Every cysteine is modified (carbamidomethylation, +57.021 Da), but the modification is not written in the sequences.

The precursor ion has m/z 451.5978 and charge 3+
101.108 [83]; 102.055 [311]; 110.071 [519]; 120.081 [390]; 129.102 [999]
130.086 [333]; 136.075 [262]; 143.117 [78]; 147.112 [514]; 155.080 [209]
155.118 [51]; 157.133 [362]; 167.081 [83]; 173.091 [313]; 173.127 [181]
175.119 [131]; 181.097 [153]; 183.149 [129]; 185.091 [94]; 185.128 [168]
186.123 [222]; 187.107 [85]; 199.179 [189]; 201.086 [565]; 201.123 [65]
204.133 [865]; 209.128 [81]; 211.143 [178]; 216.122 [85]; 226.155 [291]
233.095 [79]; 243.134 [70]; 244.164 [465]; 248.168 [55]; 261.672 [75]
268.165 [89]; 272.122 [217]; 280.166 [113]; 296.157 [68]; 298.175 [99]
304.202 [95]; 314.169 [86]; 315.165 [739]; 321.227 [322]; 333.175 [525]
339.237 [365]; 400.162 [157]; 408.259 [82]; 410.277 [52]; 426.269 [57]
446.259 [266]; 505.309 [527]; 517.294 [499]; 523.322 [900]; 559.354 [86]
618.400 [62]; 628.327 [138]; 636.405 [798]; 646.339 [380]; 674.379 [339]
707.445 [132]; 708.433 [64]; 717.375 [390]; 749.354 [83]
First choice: KPLPSIAEAIEGK, probability 99%
Formula: C61H105N15O19; Calculated monoisotopic mass: 1351.7711 Da; Share of listed intensity explained: 77%; Bond coverage: 10 of 12; Neutral mass: 1351.772 Da
Fragment ions:
m/z 101.11: a1
m/z 102.06: immonium E
m/z 129.10: y1-H2O
m/z 130.09: y1-NH3
m/z 147.11: y1
m/z 157.13: internal IA-CO
m/z 167.08: internal PS-H2O
m/z 173.09: internal AE-CO
m/z 173.13: internal SI-CO
m/z 183.15: internal PL-CO
m/z 185.09: internal PS
m/z 185.13: internal IA
m/z 186.12: y2-H2O
m/z 187.11: y2-NH3
m/z 201.09: internal AE
m/z 201.12: internal SI
m/z 204.13: y2
m/z 209.13: b2-NH3
m/z 211.14: internal PL
m/z 226.16: b2
m/z 243.13: internal IE
m/z 272.12: internal AEA
m/z 280.17: internal LPS-H2O
m/z 296.16: internal IAE-H2O
m/z 298.18: internal LPS
m/z 314.17: internal IAE
m/z 315.17: y3-H2O
m/z 321.23: b3-H2O
m/z 333.18: y3
m/z 339.24: b3
m/z 446.26: y4
m/z 505.31: b5-H2O
m/z 517.29: y5
m/z 523.32: b5
m/z 618.40: b6-H2O
m/z 628.33: y6-H2O
m/z 636.41: b6
m/z 646.34: y6
m/z 707.45: b7
m/z 717.38: y7

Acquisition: The digestion used trypsin. The mass spectrometer used for acquisition was Q Exactive. Peaks come from MaxQuant's processed lists, in which most multiply charged fragments are given as 1+.